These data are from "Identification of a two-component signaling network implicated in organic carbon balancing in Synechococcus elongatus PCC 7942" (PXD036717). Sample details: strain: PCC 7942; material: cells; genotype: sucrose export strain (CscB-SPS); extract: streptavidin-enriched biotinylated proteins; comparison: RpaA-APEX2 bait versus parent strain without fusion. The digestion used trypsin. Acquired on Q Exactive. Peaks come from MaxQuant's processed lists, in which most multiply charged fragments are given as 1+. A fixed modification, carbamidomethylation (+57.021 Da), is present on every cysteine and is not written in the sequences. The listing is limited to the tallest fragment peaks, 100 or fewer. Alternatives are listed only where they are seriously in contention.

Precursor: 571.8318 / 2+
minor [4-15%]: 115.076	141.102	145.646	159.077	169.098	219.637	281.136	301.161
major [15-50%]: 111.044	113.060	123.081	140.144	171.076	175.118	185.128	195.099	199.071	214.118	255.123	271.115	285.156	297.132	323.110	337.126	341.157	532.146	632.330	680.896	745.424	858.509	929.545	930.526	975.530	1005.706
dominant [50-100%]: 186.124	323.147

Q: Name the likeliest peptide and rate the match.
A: NVALLSEQIR, 0.99

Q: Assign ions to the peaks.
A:
175.12,y1
186.12,a2
214.12,b2
285.16,b3
632.33,y5
745.42,y6
858.51,y7
929.55,y8

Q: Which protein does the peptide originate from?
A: 1-deoxy-D-xylulose 5-phosphate reductoisomerase (dxr, Q31N26), residues 38 to 47.

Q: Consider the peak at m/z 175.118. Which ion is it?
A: Ion: y1. m/z: 175.118. Corresponds to the last residue (R), charge 1+.